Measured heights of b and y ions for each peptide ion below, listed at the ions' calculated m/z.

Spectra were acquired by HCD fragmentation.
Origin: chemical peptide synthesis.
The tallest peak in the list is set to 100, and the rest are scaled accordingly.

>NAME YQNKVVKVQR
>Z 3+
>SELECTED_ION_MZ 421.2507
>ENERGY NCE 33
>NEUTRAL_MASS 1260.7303
Peak m/z	I(rel)	assignment
175.1190	37	y1
265.6741	7	y4 2+
292.1292	17	b2
303.1775	37	y2
315.2083	6	y5 2+
364.7425	5	y6 2+
402.2459	69	y3
406.1721	3	b3
428.7900	15	y7 2+
485.8115	26	y8 2+
530.3409	88	y4
534.2671	4	b4
549.8408	14	y9 2+
629.4093	100	y5
633.3355	16	b5
728.4777	59	y6
732.4039	3	b6
856.5727	9	y7

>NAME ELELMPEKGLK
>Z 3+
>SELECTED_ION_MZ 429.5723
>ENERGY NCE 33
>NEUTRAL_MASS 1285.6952
Peak m/z	I(rel)	assignment
147.1128	16	y1
243.1339	28	b2
260.1969	6	y2
317.2183	13	y3
336.2080	71	y6 2+
372.1765	2	b3
401.7282	16	y7 2+
445.3133	17	y4
458.2702	1	y8 2+
522.7916	2	y9 2+
574.3559	12	y5
671.4086	100	y6
802.4492	14	y7
915.5332	1	y8

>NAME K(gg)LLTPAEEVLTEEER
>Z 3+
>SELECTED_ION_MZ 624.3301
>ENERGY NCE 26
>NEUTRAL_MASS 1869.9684
Peak m/z	I(rel)	assignment
175.1190	4	y1
304.1616	7	y2
332.1508	4	y5 2+
334.2105	2	b5 2+
356.2292	4	b2
369.7291	2	b6 2+
388.6929	8	y6 2+
433.2041	11	y3
434.2504	11	b7 2+
469.3133	6	b3
498.7717	34	b8 2+
548.3058	18	b9 2+
562.2467	26	y4
570.3610	17	b4
604.8479	6	b10 2+
651.3146	4	y11 2+
655.3718	4	b11 2+
663.2944	100	y5
738.4509	16	b6
776.3785	81	y6
867.4935	18	b7
875.4469	20	y7
996.5360	62	b8
1004.4895	8	y8
1095.6045	23	b9
1133.5321	2	y9

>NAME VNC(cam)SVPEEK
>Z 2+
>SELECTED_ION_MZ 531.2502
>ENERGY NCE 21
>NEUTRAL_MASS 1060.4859
Peak m/z	I(rel)	assignment
147.1128	4	y1
214.1186	48	b2
276.1554	9	y2
374.1493	22	b3
405.1980	2	y3
424.6945	26	y7 2+
461.1813	8	b4
481.7160	48	y8 2+
502.2508	100	y4
560.2497	19	b5
601.3192	16	y5
688.3512	45	y6
786.3451	2	b7
848.3818	83	y7
962.4247	15	y8

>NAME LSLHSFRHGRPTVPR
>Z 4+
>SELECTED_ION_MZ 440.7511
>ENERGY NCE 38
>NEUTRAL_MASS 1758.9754
Peak m/z	I(rel)	assignment
175.1190	41	y1
186.1237	3	y3 2+
201.1234	14	b2
272.1717	15	y2
285.1739	5	y5 2+
307.1789	2	y8 3+
363.2245	2	y6 2+
371.2401	5	y3
391.7352	8	y7 2+
408.2354	2	y10 3+
437.2461	65	y11 3+
451.2664	2	b4
460.2647	19	y8 2+
472.2878	6	y4
482.9324	58	y12 3+
518.2778	2	b9 2+
520.6271	41	y13 3+
529.2952	3	b14 3+
538.2984	5	b5
549.6377	100	y14 3+
569.3406	50	y5
655.3654	11	y11 2+
723.8949	2	y12 2+

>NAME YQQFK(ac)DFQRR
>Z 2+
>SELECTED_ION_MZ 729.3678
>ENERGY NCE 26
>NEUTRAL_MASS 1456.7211
Peak m/z	I(rel)	assignment
175.1190	40	y1
292.1292	39	b2
420.1878	19	b3
446.2434	4	y6 2+
519.7776	12	y7 2+
567.2562	6	b4
583.8069	22	y8 2+
606.3470	100	y4
721.3740	32	y5
737.3617	7	b5
852.3887	48	b6
1283.6167	30	b9

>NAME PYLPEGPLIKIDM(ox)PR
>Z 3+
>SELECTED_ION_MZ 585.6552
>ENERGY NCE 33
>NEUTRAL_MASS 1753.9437
Peak m/z	I(rel)	assignment
175.1190	1	y1
261.1234	83	b2
272.1717	3	y2
374.2074	14	b3
388.2102	3	y6 2+
419.2071	10	y3
444.7522	2	y7 2+
534.2341	6	y4
549.8206	7	y9 2+
578.3314	27	y10 2+
611.3657	2	b11 2+
642.8527	9	y11 2+
647.3181	13	y5
657.3243	6	b6
691.3790	100	y12 2+
747.9211	24	y13 2+
775.4131	18	y6
829.4528	4	y14 2+
867.4611	2	b8
888.4971	5	y7
1001.5812	1	y8
1098.6340	2	y9
1155.6554	4	y10
1284.6980	2	y11
1381.7509	2	y12

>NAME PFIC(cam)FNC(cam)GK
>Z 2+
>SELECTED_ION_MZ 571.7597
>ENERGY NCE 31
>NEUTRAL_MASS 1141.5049
Peak m/z	I(rel)	assignment
147.1128	24	y1
204.1343	11	y2
245.1284	100	b2
358.2125	14	b3
364.1649	26	y3
393.1571	2	y6 2+
449.6991	3	y7 2+
478.2079	23	y4
518.2432	7	b4
523.2333	1	y8 2+
625.2762	37	y5
665.3116	2	b5
779.3545	2	b6
785.3069	86	y6
898.3910	87	y7
1045.4594	42	y8

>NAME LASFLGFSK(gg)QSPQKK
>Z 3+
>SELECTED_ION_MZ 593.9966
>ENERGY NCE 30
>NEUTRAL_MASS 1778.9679
Peak m/z	I(rel)	assignment
147.1128	7	y1
185.1284	25	b2
272.1605	7	b3
275.2078	6	y2
419.2289	3	b4
479.2774	1	y7 2+
500.3191	11	y4
522.7935	6	y8 2+
587.3511	8	y5
596.3276	9	y9 2+
624.8384	64	y10 2+
681.3804	49	y11 2+
715.4097	6	y6
754.9146	21	y12 2+
798.4307	100	y13 2+
833.9492	44	y14 2+
957.5476	5	y7
1044.5796	10	y8
1191.6481	2	y9
1248.6696	10	y10
1361.7535	2	y11

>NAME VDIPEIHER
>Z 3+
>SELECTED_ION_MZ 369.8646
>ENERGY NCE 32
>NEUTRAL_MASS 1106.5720
Peak m/z	I(rel)	assignment
175.1190	42	y1
215.1026	17	b2
221.1139	11	y3 2+
277.6559	9	y4 2+
304.1616	18	y2
342.1772	5	y5 2+
390.7036	100	y6 2+
441.2205	55	y3
554.3045	84	y4
683.3471	72	y5
780.3999	77	y6